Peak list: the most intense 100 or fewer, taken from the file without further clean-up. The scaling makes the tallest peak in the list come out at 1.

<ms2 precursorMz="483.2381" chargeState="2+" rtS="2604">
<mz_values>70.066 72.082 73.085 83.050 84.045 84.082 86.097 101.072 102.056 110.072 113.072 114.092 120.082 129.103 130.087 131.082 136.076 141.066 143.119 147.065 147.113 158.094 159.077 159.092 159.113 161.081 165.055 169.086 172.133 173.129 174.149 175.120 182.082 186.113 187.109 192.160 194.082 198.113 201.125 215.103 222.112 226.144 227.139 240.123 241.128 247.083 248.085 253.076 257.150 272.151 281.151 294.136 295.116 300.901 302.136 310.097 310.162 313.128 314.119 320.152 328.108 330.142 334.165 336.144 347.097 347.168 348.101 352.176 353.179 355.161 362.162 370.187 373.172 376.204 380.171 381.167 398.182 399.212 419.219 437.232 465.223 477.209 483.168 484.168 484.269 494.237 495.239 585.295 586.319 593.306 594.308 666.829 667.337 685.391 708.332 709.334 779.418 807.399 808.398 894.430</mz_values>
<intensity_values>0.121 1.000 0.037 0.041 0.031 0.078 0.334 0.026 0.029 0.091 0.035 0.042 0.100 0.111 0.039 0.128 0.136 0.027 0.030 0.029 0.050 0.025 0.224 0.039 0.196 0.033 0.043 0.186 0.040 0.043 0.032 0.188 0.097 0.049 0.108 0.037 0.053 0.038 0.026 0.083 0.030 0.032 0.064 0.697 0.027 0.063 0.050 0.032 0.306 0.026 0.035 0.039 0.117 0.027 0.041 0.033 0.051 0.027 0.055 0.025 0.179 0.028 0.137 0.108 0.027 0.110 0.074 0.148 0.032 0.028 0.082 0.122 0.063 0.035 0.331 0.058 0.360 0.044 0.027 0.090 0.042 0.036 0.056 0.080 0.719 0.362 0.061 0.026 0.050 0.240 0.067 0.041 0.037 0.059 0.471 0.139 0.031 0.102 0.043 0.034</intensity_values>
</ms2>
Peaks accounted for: 72.082 imm V | 708.332 y6 | 494.237 y4 | 593.306 y5 | 159.077 b2 | 175.120 y1 | 709.334 y6 iso1 | 131.082 a2 | 347.168 y3 | 807.399 y7 | 120.082 imm F | 594.308 y5 iso1 | 373.172 b4 | 495.239 y4 iso1 | 808.398 y7 iso1 | 302.136 internal SVD | 73.085 imm V iso1 | 477.209 y4-NH3 | 894.430 y8 | 355.161 b4-H2O | 330.142 y3-NH3 | 141.066 b2-H2O | 158.094 y1-NH3
Candidate: ASVDVFGN[Deamidated]R, confident, 98%
Mods: deamidation on N8
Molecular formula: C41H64N12O15
Calculated monoisotopic mass: 964.4614 Da
Precursor error: +0.2 ppm
Share of listed intensity explained: 33%
Measured neutral mass: 964.462 Da
Residues whose order the peaks leave open: G7-N8

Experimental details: Sample: Cricetulus griseus. Cell surface glycans oxidised with periodate, labelled with biocytin hydrazide; lysis, trypsin digestion, streptavidin capture of glycopeptides, PNGaseF release; nano-LC-ESI-MS/MS on Q Exactive HF-X. Recorded for this sample: strain: CHO cells; material: cells; extract: cell surface capture N-glycopeptides (biotin hydrazide, streptavidin, PNGaseF release). Protease for the digest: trypsin. Run on Q Exactive HF-X.